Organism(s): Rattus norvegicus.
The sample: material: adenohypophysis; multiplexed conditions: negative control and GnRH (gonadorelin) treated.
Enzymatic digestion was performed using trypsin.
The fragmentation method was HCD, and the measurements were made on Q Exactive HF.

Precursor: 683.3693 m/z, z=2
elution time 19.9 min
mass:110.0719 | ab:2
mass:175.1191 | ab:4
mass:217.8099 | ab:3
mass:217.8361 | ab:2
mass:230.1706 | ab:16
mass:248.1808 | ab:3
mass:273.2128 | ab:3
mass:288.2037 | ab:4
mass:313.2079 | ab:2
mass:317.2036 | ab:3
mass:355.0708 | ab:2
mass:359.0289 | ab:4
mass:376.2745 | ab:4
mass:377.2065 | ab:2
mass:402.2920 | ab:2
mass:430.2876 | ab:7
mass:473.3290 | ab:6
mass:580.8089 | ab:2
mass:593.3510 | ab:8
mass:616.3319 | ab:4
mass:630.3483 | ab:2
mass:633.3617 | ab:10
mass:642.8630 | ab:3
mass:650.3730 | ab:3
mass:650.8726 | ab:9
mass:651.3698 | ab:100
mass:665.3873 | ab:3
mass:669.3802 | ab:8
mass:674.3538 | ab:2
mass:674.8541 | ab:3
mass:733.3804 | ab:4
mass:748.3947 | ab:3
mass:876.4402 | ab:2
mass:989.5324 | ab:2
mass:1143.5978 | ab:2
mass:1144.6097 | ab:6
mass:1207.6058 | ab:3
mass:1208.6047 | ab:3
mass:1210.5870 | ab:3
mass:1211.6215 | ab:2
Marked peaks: y1 = 376.2745 | y2 = 473.3290 | y3 = 633.3617 | y4 = 748.3947 | y5 = 876.4402 | y6 = 989.5324 | b1 = 377.2065 | b4 = 733.3804 | y3-NH3 = 616.3319 | b4-CH4SO = 669.3802 | p-CH4SO++ = 651.3698 | p-H2O++ = 674.3538 | p-NH3++ = 674.8541 | tag ion = 230.1706
Call: (tmt)-M(ox)LQDC(cam)PK(tmt) (confident)
Modifications: a TMT 6/10/11-plex tag on the N-terminus, oxidation on M1, carbamidomethylation on C5 and a TMT 6/10/11-plex tag on K7; Molecular formula: C52[13C]8H102N12[15N]2O17S2; Monoisotopic mass: 1364.7198 Da; Precursor error: +3.1 ppm; Backbone bonds with an ion: 6 of 6; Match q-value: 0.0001; From protein: non-specific serine/threonine protein kinase (Mapkapk2, Q80ZF4); Position in protein: 80-86; Taxon: Rattus norvegicus; Measured neutral mass: 1364.724 Da; Stretches of unproven order: none